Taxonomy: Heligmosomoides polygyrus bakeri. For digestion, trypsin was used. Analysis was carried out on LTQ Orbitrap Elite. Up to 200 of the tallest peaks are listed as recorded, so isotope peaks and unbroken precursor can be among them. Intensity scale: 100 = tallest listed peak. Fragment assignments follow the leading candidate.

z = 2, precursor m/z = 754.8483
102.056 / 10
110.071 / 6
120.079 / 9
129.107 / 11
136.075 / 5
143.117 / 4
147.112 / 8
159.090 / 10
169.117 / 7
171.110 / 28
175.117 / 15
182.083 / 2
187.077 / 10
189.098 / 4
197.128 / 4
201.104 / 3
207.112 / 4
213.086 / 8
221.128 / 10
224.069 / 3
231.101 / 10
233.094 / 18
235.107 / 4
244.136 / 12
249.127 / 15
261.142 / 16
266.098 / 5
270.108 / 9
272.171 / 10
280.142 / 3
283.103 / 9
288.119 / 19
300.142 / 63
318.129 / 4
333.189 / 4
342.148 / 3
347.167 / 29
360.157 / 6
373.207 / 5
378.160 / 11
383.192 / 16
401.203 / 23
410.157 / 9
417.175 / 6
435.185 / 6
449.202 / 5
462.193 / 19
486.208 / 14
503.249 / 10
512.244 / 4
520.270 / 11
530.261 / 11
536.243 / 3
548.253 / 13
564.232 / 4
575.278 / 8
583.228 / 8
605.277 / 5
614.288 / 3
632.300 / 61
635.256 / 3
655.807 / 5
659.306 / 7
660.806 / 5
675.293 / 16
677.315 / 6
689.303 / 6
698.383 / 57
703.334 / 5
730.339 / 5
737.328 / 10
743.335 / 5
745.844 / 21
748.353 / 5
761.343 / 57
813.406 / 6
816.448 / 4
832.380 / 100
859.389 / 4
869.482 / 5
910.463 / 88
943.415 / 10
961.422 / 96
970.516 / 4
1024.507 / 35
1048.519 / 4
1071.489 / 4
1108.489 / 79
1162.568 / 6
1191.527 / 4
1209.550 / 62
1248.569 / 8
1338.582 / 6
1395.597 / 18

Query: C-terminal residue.
Arginine, written R.

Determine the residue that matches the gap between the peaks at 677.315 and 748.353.
The observed gap, 71.038, agrees with the residue mass of alanine (A), 71.037.

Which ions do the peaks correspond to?
y1 175.117, y3 347.167, y4 462.193, y5 575.278, y6 632.300, y7 761.343, y8 832.380, y9 961.422, y10 1108.489, y11 2+ 605.277, y12 1338.582, y13 1395.597, b2 171.110, b4 401.203, b6 677.315, b7 748.353, y6-H2O 614.288, y7-H2O 743.335, y9-H2O 943.415, y11-H2O 1191.527, y13-H2O 2+ 689.303, b4-H2O 383.192, b5-H2O 530.261, b6-H2O 659.306, b7-H2O 730.339, b8-H2O 859.389, a2 143.117, a4 373.207, prec-H2O 2+ 745.844, GET-H2O internal 270.108, GET internal 288.119, GETF internal 435.185, TFEA internal 449.202, immonium E 102.056, immonium F 120.079

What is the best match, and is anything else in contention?
LGETFEAEGLDGN[+0.9840]R
Chance of being right: 98%
Runners-up: -

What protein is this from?
FABP domain-containing protein (HPBE_LOCUS7581, A0A183FKC6), residues 97 to 110.

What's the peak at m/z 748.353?
At m/z 748.353 the ion is b7, which denotes the first 7 residues (LGETFEA), charge 1+.

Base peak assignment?
The ion y8 accounts for m/z 832.380: the last 8 residues (AEGLDGNR), charge 1+.

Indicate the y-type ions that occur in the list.
y1, y3, y4, y5, y6, y7, y8, y9, y10, y11, y12 and y13.